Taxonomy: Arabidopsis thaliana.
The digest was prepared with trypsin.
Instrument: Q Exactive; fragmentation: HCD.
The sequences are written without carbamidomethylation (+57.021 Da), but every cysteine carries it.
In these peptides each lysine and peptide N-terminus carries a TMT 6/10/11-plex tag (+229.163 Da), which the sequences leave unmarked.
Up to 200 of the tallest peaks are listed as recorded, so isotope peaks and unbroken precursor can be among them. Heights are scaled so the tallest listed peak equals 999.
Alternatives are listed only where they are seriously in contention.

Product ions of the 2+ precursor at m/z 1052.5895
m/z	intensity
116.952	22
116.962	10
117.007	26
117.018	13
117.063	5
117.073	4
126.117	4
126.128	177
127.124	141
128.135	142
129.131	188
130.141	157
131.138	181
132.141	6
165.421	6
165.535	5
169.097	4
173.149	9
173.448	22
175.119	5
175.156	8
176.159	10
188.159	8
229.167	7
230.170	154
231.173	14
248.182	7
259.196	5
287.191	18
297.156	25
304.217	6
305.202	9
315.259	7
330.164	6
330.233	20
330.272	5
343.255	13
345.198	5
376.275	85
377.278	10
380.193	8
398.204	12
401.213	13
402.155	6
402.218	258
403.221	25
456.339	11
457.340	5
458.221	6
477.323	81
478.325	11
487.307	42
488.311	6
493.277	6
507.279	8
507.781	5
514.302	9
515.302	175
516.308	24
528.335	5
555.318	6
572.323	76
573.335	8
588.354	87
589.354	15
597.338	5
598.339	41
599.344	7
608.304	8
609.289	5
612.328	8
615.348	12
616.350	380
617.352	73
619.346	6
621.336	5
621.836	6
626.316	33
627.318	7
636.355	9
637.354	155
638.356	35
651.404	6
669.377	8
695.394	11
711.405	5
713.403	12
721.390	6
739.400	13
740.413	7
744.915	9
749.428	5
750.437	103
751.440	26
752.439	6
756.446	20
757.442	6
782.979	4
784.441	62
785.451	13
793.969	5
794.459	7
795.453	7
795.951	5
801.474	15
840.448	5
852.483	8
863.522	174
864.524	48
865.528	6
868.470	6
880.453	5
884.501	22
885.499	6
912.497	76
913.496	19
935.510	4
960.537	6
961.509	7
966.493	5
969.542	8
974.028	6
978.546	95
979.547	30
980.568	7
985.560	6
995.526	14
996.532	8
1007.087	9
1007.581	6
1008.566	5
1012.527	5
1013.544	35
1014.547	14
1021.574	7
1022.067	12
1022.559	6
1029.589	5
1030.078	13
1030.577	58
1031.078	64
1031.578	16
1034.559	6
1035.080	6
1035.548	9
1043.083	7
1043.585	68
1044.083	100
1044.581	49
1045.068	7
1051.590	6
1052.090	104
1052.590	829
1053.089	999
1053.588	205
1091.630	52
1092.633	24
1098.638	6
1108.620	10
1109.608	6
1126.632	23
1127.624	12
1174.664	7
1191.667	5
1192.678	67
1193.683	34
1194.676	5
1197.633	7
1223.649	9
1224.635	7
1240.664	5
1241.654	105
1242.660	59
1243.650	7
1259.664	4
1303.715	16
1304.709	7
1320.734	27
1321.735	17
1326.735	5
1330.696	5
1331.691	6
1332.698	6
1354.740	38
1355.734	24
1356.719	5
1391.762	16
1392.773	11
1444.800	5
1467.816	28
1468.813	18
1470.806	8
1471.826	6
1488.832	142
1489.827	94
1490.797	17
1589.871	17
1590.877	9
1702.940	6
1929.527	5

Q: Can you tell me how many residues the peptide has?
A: 15 amino acid residues.

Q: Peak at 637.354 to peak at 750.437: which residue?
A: A gap of 113.083 fits leucine or isoleucine (L/I), residue mass 113.084.

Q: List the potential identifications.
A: GDLTPAQTLDLLCTK [0.99]

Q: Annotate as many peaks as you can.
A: 1053.089 = precursor^2 M+1, 1052.590 = precursor^2, 616.350 = b4, 402.218 = b2, 1053.588 = precursor^2 M+2, 129.131 = reporter ion, 131.138 = reporter ion, 126.128 = reporter ion, 515.302 = b3, 863.522 = y5, 130.141 = reporter ion, 637.354 = y3, 230.170 = intact tag, 128.135 = reporter ion, 1488.832 = y11, 127.124 = reporter ion, 1241.654 = b10, 750.437 = y4, 1044.083 = precursor-NH3^2, 978.546 = y6, 1489.827 = y11 M+1, 588.354 = a4, 376.275 = y1, 477.323 = y2, 912.497 = b7, 617.352 = b4 M+1, 1043.585 = precursor-H2O^2, 1192.678 = y8, 784.441 = b6, 1242.660 = b10 M+1, 1091.630 = y7, 1044.581 = precursor-NH3^2 M+1, 864.524 = y5 M+1, 487.307 = a3, 598.339 = b4-H2O, 1354.740 = b11, 1013.544 = b8, 638.356 = y3 M+1, 1193.683 = y8 M+1, 626.316 = int PAQTLD, 979.547 = y6 M+1, 1467.816 = b12, 1320.734 = y9, 751.440 = y4 M+1, 403.221 = b2 M+1, 297.156 = int PAQ, 516.308 = b3 M+1, 1355.734 = b11 M+1, 1092.633 = y7 M+1, 1126.632 = b9, 884.501 = a7, 756.446 = a6, 913.496 = b7 M+1, 1468.813 = b12 M+1, 287.191 = b1, 1321.735 = y9 M+1, 1589.871 = y12, 1303.715 = y9-NH3, 1391.762 = y10, 589.354 = a4 M+1, 995.526 = b8-H2O, 231.173 = intact tag M+1, 1014.547 = b8 M+1, 785.451 = b6 M+1, 713.403 = b5, 398.204 = int TPAQ, 1392.773 = y10 M+1, 478.325 = y2 M+1, 695.394 = b5-H2O, 1108.620 = b9-H2O, 377.278 = y1 M+1, 1223.649 = b10-H2O, 1590.877 = y12 M+1, 744.915 = y11^2, 996.532 = b8-H2O M+1, 1470.806 = y11-H2O, 599.344 = b4-H2O M+1, 1174.664 = y8-H2O, 1304.709 = y9-NH3 M+1, 627.318 = int PAQTLD M+1, 1224.635 = b10-NH3, 1109.608 = b9-NH3, 458.221 = int QTLD, 885.499 = a7 M+1, 488.311 = a3 M+1, 865.528 = y5 M+2, 619.346 = y3-H2O, 960.537 = y6-H2O, 752.439 = y4 M+2, 132.141 = reporter ion M+1, 1098.638 = a9, 330.164 = int DLT, 259.196 = a1, 169.097 = int PA, 126.117 = reporter ion

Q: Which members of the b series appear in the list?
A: b1, b2, b3, b4, b5, b6, b7, b8, b9, b10, b11 and b12.

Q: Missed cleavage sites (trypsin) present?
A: It has none.

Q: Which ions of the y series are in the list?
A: y1, y2, y3, y4, y5, y6, y7, y8, y9, y10, y11 and y12.